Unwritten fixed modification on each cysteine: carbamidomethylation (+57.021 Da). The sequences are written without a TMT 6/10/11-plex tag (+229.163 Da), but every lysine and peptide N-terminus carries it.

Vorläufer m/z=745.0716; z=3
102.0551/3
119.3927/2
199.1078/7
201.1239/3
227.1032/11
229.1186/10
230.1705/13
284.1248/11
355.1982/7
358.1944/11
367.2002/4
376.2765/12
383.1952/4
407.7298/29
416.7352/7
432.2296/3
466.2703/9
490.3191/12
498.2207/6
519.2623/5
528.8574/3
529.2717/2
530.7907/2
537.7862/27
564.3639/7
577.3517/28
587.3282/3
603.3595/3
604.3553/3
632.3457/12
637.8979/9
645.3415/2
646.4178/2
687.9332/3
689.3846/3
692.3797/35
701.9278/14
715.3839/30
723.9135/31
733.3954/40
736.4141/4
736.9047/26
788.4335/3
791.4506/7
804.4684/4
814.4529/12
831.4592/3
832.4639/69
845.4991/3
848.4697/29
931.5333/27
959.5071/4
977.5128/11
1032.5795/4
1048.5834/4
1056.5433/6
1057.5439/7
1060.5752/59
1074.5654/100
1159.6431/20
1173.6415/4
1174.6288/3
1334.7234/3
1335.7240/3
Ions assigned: y1+ +K = 376.28, y2+ +N = 490.32, y3+ +S = 577.35, y4+ +D = 692.38, y5+ +V = 791.45, y6+ +G = 848.47, y7+ +E = 977.51, y8+ +P = 1074.57, y8++ = 537.79, y9+ +V = 1173.64, b2+ +SD = 432.23, b3+ +S = 519.26, b4+ +L = 632.35, b5+ +T = 733.40, b6+ +V = 832.46, b7+ +V = 931.53, b8+ +E = 1060.58, b9+ +V = 1159.64, y7-H2O+ = 959.51, y8-NH3+ = 1057.54, y8-NH3++ = 529.27, b5-H2O+ = 715.38, b6-H2O+ = 814.45, a4+ = 604.36, a6+ = 804.47, a8+ = 1032.58, internal PE-CO = 199.11, internal SL = 201.12, internal PE = 227.10, internal VE = 229.12, internal PEG = 284.12, internal VPEG = 383.20, internal PEGVD = 498.22, imm. E = 102.06, whole tag = 230.17
Top candidate: SDSLTVVEVPEGVDSNK - near certain, 99%
Mods: only the fixed ones
Calculated mass: 2232.1891 Da
Matched intensity: 75%
Bond coverage: 15 of 16
Neutral mass: 2232.193 Da

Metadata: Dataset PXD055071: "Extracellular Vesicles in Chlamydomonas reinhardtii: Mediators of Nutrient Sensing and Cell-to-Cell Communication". The sample is from Chlamydomonas reinhardtii. Recorded for this sample: material: extracellular vesicles from culture medium. The enzyme used for digestion was trypsin. Fragmentation was carried out by HCD, with Orbitrap Fusion as the instrument.